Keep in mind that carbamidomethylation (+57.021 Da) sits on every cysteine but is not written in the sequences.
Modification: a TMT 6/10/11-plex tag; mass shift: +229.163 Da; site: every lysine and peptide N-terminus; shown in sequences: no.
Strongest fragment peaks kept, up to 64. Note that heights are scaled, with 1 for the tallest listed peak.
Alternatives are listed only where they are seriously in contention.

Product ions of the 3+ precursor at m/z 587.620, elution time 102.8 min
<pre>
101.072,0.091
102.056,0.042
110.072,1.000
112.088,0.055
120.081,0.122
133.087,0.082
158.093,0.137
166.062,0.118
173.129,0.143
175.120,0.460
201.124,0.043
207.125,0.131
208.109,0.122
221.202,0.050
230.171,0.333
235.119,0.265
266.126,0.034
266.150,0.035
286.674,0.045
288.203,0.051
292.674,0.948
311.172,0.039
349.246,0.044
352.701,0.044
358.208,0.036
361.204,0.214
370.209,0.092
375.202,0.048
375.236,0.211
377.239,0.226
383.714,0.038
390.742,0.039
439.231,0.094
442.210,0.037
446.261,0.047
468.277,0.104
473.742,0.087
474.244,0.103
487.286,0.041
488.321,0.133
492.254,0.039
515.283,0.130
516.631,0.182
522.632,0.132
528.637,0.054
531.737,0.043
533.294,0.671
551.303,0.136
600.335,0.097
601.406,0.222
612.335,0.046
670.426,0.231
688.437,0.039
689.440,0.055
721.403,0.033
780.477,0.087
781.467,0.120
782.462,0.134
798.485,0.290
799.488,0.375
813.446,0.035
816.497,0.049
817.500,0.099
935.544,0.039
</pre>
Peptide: FSS(ph)PHQS(ph)LLSIR 0.60 / FS(ph)SPHQS(ph)LLSIR 0.35
Same sequence; the site is what is uncertain.
Neutral mass: 1759.838 Da
Assignments for the leading candidate:
m/z 101.072: imm Q
m/z 110.072: imm H
m/z 112.088: imm R-NH3
m/z 120.081: imm F
m/z 158.093: y1-NH3
m/z 173.129: LS-CO internal
m/z 175.120: y1
m/z 201.124: LS internal
m/z 207.125: PH-CO internal
m/z 230.171: intact tag
m/z 235.119: PH internal
m/z 266.126: HQ internal
m/z 288.203: y2
m/z 349.246: a1
m/z 358.208: y3-NH3
m/z 375.236: y3
m/z 377.239: b1
m/z 446.261: b2-H2O
m/z 468.277: y8-H3PO4²⁺
m/z 488.321: y4
m/z 531.737: b7-H3PO4²⁺
m/z 533.294: b3-H3PO4
m/z 601.406: y5
m/z 670.426: y6-H3PO4
m/z 798.485: y7-H3PO4
m/z 935.544: y8-H3PO4

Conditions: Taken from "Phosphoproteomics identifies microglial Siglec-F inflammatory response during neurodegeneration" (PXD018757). The sample comes from Mus musculus. Conditions of this sample: method: TMT labelled, phosphopeptide enrichment, LC-MS/MS. Proteins were subjected to digestion with trypsin. Fragmentation method: HCD.